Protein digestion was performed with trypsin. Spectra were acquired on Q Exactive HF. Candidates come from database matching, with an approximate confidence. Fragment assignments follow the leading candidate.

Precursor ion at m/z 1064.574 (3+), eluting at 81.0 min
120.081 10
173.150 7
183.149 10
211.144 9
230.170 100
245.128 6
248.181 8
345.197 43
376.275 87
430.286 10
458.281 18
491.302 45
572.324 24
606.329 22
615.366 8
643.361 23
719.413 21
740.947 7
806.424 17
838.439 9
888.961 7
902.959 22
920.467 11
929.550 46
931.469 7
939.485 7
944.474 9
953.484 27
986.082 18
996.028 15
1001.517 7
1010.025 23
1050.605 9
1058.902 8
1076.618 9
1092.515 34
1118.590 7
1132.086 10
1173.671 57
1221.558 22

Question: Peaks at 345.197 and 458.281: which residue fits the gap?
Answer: That is a gap of 113.084, so it matches leucine or isoleucine (L/I) (residue mass 113.084).

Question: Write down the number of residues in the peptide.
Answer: 22 residues long.

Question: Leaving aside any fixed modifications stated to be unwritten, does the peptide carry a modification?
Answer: Yes - a TMT 6/10/11-plex tag on the N-terminus, a TMT 6/10/11-plex tag on K11 and a TMT 6/10/11-plex tag on K22.

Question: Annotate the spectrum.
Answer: 376.275 y1 +K[TMT6plex], 491.302 y2 +D, 606.329 y3 +D, 719.413 y4 +I, 929.550 y6 +PI, 1076.618 y7 +F, 1173.671 y8 +P, 986.082 y13++, 1050.605 y14++ +E, 345.197 b1 +[TMT6plex]-D, 458.281 b2 +I, 572.324 b3 +N, 643.361 b4 +A, 806.424 b5 +Y, 920.467 b6 +N, 1092.515 b8 +GD, 1221.558 b9 +E, 838.439 b11++ +PK[TMT6plex], 902.959 b12++ +E, 953.484 b13++ +T, 1010.025 b14++ +L, 1132.086 b16++ +PF, 944.474 b13-H2O++, 1001.517 b14-NH3++, 430.286 a2, 615.366 a4, 1058.902 parent-NH3+++, 183.149 internal-LP-CO, 211.144 internal-LP, 245.128 internal-PF, 120.081 imm(F), 230.170 whole tag

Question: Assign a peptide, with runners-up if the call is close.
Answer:
* [TMT6plex]-DINAYNGDEPK[TMT6plex]ETLPFPIIDDK[TMT6plex] - 99%

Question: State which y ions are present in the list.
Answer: y1, y2, y3, y4, y6, y7, y8, y13 and y14.

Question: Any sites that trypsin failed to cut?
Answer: 1 left uncut: after K11.

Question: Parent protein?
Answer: Peroxiredoxin-6 (PRDX6, F7AXI9), residues 94 to 115; the same sequence is also encoded elsewhere (other genes: 1).